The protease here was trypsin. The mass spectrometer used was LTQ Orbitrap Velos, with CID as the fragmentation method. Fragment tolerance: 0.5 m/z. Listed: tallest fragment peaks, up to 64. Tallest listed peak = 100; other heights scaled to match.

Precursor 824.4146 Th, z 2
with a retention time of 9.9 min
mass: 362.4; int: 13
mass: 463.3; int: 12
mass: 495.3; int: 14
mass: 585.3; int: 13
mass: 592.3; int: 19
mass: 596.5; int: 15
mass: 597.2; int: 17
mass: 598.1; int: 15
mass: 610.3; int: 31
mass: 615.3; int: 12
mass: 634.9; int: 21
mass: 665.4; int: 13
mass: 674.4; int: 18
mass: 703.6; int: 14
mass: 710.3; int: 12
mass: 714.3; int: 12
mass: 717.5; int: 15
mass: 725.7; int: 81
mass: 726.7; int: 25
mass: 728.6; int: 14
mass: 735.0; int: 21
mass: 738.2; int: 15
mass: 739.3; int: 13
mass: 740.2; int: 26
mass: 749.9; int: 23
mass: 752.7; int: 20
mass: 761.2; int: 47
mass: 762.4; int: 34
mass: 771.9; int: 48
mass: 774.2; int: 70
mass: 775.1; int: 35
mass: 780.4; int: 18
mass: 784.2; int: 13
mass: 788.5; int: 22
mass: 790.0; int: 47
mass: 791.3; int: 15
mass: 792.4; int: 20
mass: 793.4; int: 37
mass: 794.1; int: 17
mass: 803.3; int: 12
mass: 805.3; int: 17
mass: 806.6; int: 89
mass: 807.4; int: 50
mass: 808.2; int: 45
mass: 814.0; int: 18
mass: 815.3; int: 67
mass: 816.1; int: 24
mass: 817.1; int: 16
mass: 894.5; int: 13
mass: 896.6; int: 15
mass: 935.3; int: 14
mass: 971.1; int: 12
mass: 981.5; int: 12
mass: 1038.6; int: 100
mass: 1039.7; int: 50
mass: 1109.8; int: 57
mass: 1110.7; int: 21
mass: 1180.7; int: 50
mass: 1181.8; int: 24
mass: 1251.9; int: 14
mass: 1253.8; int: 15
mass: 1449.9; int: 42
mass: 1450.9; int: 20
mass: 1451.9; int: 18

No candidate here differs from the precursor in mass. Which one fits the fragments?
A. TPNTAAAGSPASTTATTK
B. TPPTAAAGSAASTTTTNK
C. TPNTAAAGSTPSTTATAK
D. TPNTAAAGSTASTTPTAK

Pick B, TPPTAAAGSAASTTTTNK. b and y ions that find a matching peak: 4 for A, 15 for B, 4 for C and 3 for D.

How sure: 0.99
Fragment ions: 362.4 -> y3 | 463.3 -> y4 | 592.3 -> b7-18 | 610.3 -> b7 | 665.4 -> y6 | 725.7 -> y16^2 | 752.7 -> y7 | 774.2 -> y17^2 | 815.3 -> parent-18^2 | 894.5 -> y9 | 896.6 -> b11 | 981.5 -> y10 | 1038.6 -> y11 | 1039.7 -> y11 M+1 | 1109.8 -> y12 | 1110.7 -> y12 M+1 | 1180.7 -> y13 | 1181.8 -> y13 M+1 | 1251.9 -> y14 | 1449.9 -> y16 | 1450.9 -> y16 M+1